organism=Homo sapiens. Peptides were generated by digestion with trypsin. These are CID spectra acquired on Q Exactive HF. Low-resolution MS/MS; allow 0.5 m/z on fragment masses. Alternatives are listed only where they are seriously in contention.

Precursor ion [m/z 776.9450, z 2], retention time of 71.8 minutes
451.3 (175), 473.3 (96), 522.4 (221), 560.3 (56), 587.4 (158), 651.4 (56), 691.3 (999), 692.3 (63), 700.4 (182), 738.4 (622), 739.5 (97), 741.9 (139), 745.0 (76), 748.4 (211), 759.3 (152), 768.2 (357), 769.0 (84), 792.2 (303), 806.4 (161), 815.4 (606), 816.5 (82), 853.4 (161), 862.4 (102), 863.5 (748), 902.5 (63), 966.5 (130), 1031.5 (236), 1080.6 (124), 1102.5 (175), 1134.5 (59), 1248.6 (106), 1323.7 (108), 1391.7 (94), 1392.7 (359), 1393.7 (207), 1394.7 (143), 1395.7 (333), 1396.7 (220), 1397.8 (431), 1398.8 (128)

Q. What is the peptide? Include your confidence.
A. (+304.21)-PANLDSEAK(+304.21) (prob. 0.99)

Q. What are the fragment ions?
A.
451.3  y1
473.3  b2
522.4  y2
587.4  b3
651.4  y3
700.4  b4
738.4  y4
739.5  y4 isotope
768.2  precursor-H2O²⁺
815.4  b5
816.5  b5 isotope
853.4  y5
902.5  b6
966.5  y6
1031.5  b7
1080.6  y7
1102.5  b8
1134.5  y8-NH3

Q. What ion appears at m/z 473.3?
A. m/z 473.3 = b2; the first 2 residues (PA), charge 1+.

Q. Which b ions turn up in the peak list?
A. b2, b3, b4, b5, b6, b7 and b8.

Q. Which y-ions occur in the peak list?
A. y1, y2, y3, y4, y5, y6 and y7.